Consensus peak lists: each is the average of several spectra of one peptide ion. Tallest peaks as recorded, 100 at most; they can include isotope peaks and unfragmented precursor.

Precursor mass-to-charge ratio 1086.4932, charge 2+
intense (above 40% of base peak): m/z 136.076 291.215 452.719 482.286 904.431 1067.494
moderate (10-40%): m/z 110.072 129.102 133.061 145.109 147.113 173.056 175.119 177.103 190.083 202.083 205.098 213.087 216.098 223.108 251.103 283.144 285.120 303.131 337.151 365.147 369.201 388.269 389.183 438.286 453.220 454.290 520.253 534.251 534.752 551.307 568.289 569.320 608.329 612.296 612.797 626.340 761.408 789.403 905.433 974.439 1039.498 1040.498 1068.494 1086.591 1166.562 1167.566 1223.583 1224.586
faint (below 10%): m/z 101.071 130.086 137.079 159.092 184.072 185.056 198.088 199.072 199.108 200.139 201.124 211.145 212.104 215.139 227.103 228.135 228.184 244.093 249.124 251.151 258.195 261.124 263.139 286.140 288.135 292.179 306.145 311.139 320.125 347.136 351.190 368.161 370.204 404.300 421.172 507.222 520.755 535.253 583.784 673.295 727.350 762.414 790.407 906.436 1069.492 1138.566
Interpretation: [iTRAQ4plex]-SHLSGYDYVGFTNSYFGN
Posterior probability: 0.99
Mods: an iTRAQ 4-plex tag on the N-terminus; Elemental formula: C97[13C]3H134N23[15N]O31; Intensity explained: 69%; Bond coverage: 12 of 17
Peaks accounted for: 110.072 -> immonium H, 133.061 -> y(1), 136.076 -> immonium Y, 137.079 -> immonium Y isotope, 145.109 -> whole tag, 173.056 -> y(2)-NH3, 177.103 -> GF-CO internal, 184.072 -> NS-H2O internal, 190.083 -> y(2), 198.088 -> TN-H2O internal, 201.124 -> LS internal, 202.083 -> NS internal, 205.098 -> GF internal, 216.098 -> TN internal, 223.108 -> SY-CO internal, 249.124 -> FT internal, 251.103 -> SY internal, 251.151 -> HL internal, 263.139 -> YV internal, 283.144 -> YF-CO internal, 285.120 -> TNS-H2O internal, 288.135 -> GFT-H2O internal, 303.131 -> TNS internal, 306.145 -> GFT internal, 311.139 -> YF internal, 320.125 -> y(3)-NH3, 337.151 -> y(3), 347.136 -> NSY-H2O internal, 351.190 -> b(2)-H2O, 365.147 -> NSY internal, 368.161 -> YFG internal, 369.201 -> b(2), 370.204 -> b(2) isotope, 454.290 -> a(3), 482.286 -> b(3), 551.307 -> b(4)-H2O, 569.320 -> b(4), 583.784 -> b(9)++, 608.329 -> b(5)-H2O, 612.296 -> b(10)++, 612.797 -> b(10)++ isotope, 626.340 -> b(5), 727.350 -> b(12)-H2O++, 761.408 -> a(6), 762.414 -> a(6) isotope, 789.403 -> b(6), 790.407 -> b(6) isotope, 904.431 -> b(7), 905.433 -> b(7) isotope, 906.436 -> b(7) 2nd isotope, 1039.498 -> a(8), 1040.498 -> a(8) isotope, 1067.494 -> b(8), 1068.494 -> b(8) isotope, 1069.492 -> b(8) 2nd isotope, 1138.566 -> a(9), 1166.562 -> b(9), 1167.566 -> b(9) isotope, 1223.583 -> b(10), 1224.586 -> b(10) isotope

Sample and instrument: The sample under study is from Plasmodium falciparum. Method used for fragmentation: HCD.